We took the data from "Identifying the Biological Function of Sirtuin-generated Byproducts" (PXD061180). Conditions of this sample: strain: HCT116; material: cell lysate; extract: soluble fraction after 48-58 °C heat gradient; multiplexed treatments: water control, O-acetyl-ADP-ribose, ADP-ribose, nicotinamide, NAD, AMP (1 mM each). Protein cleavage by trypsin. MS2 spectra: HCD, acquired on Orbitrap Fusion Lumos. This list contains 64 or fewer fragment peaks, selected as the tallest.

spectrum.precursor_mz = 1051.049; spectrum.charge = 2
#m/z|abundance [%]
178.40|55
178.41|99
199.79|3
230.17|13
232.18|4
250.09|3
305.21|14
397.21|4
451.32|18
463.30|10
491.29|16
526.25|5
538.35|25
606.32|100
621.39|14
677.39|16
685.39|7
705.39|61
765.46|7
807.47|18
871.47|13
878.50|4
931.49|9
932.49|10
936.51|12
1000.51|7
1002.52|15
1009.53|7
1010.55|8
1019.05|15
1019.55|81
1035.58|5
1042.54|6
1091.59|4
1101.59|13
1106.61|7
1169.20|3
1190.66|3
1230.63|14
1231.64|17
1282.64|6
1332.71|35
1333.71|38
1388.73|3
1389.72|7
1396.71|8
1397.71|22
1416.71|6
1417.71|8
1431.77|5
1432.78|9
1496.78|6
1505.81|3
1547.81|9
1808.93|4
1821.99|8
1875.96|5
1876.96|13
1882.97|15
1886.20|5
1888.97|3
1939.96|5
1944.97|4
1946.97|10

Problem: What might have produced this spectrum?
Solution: (tmtpro)-WDVPEAVEWM(ox)SK(tmtpro) - almost certain

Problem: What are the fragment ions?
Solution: 305.21 tag ion, 397.21 int. VPEA, 451.32 y1+, 463.30 a1+, 491.29 b1+, 526.25 int. PEAVE, 538.35 y2+, 606.32 b2+, 621.39 y3-CH4SO+, 677.39 a3+, 685.39 y3+, 705.39 b3+, 807.47 y4-CH4SO+, 871.47 y4+, 931.49 b5+, 932.49 b5+ iso1, 936.51 y5-CH4SO+, 1000.51 y5+, 1002.52 b6+, 1019.05 parent-CH4SO++, 1035.58 y6-CH4SO+, 1042.54 parent-NH3++, 1101.59 b7+, 1106.61 y7-CH4SO+, 1230.63 b8+, 1231.64 b8+ iso1, 1282.64 y8-NH3+, 1332.71 y9-CH4SO+, 1333.71 y9-CH4SO+ iso1, 1388.73 a9+, 1396.71 y9+, 1416.71 b9+, 1417.71 b9+ iso1, 1431.77 y10-CH4SO+

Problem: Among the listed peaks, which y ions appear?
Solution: y1, y2, y3, y4, y5 and y9.

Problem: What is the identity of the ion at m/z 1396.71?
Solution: The annotation at m/z 1396.71 is y9+, which stands for the last 9 residues (PEAVEWMSK), charge 1+.

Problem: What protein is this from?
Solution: Mitochondrial enolase superfamily member 1 (ENOSF1, Q7L5Y1), residues 255 to 266.

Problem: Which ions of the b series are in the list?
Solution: b1, b2, b3, b5, b6, b7, b8 and b9.